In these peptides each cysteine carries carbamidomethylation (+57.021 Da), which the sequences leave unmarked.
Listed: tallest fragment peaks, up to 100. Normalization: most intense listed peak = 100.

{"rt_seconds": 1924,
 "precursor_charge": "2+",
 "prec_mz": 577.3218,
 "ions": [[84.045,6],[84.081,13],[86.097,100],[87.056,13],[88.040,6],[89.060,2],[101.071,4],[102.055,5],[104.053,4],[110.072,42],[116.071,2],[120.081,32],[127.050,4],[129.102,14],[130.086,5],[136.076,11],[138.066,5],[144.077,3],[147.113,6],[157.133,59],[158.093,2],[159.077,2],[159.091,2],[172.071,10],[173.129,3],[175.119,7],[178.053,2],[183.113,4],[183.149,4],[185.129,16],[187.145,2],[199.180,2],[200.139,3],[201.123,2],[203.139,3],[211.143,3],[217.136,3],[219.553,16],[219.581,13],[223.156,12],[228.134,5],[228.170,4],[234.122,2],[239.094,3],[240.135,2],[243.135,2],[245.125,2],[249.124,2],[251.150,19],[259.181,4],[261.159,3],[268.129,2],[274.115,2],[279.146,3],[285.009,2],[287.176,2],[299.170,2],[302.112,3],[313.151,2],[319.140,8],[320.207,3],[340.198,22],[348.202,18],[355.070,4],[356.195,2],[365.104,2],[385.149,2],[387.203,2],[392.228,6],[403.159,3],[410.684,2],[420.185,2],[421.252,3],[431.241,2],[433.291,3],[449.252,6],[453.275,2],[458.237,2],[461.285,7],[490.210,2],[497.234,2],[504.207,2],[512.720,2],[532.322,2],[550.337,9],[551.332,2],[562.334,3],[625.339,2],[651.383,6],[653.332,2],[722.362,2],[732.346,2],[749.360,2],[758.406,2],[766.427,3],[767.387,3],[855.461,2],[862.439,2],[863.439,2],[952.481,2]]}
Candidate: ALNGFTPLHIA
Chance of being right: 90%
Mods: none; Formula: C54H84N14O14; Precursor error: -0.1 ppm; Explained intensity: 62%; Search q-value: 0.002; Termini: one end was not made by the enzyme; Residues the ladder does not order: A1-L2, I10-A11
Ions assigned:
203.139  y2+
340.198  y3+
453.275  y4+
550.337  y5+
651.383  y6+
855.461  y8+
185.129  b2+
299.170  b3+
356.195  b4+
952.481  y9-NH3+
157.133  a2+
144.077  internal-NG-CO
172.071  internal-NG
183.149  internal-PL-CO
200.139  internal-LN-CO
211.143  internal-PL
223.156  internal-LH-CO
228.134  internal-LN
249.124  internal-FT
251.150  internal-LH
319.140  internal-NGF
348.202  internal-PLH
420.185  internal-NGFT
449.252  internal-TPLH
461.285  internal-PLHI
86.097  immonium L/I
87.056  immonium N
110.072  immonium H
120.081  immonium F

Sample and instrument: The protease here was trypsin. Instrument used: Q Exactive HF. Fragmentation used: HCD.